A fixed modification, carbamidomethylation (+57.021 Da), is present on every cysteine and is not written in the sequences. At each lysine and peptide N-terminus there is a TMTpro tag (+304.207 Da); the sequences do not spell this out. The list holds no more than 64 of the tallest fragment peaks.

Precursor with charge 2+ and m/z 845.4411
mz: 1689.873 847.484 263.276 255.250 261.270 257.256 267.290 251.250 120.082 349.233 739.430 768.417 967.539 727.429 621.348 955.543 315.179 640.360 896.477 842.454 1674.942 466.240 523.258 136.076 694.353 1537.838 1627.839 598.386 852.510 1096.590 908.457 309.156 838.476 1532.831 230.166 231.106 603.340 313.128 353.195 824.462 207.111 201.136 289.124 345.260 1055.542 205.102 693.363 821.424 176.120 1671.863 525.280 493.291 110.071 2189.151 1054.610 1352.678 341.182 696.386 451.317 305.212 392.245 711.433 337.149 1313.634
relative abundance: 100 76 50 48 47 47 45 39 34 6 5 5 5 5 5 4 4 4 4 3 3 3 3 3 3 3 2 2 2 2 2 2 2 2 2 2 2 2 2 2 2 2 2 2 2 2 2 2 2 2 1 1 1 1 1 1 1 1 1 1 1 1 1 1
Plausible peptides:
1. STFINELDSGFR - 0.45
2. something else - 0.55
Peak annotations: 120.082 Imm-F, 305.212 intact tag, 392.245 b1, 466.240 y4, 493.291 b2, 640.360 b3, 694.353 y6, 1689.873 parent

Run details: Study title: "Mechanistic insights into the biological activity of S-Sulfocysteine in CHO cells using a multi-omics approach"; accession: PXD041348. Taxonomy: Cricetulus griseus. Recorded for this sample: run type: fraction series; strain: CHO-K1 GS; material: cells; extract: tryptic peptides, high pH reversed-phase fraction; fraction: fraction 3. Enzyme used for proteolysis: trypsin. The mass spectrometer was timsTOF Pro.